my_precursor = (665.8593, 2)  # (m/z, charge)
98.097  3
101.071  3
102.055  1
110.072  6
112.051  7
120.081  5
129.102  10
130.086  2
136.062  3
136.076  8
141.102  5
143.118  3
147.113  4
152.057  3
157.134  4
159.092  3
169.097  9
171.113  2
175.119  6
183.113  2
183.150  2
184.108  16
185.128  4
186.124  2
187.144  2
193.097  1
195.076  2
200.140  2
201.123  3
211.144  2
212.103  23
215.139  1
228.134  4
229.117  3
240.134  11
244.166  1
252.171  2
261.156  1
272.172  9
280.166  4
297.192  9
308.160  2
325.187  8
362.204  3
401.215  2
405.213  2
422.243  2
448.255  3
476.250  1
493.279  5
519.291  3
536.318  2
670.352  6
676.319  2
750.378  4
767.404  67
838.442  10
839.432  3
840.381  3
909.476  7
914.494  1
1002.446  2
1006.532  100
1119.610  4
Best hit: (+57.02)-GPLPAAPPTAPER 65%
Precursor neutral mass: 1329.704 Da
Annotation:
  102.055 immonium E
  141.102 internal PA-28
  169.097 internal PA
  175.119 y1
  183.150 internal PL-28
  184.108 a2
  211.144 internal PL
  212.103 b2
  240.134 internal PAA
  297.192 a3
  325.187 b3
  401.215 y3
  422.243 b4
  493.279 b5
  670.352 y6
  750.378 y7-17
  767.404 y7
  838.442 y8
  909.476 y9
  1006.532 y10
  1119.610 y11

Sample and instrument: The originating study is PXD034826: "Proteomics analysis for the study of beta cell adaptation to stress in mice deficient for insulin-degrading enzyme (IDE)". Taxonomy: Mus musculus. The sample: strain: NOD; material: pancreatic islets. Peptides were generated by digestion with trypsin. Instrument for these spectra: timsTOF. Charge deconvolution was applied to those fragments whose charge was readable.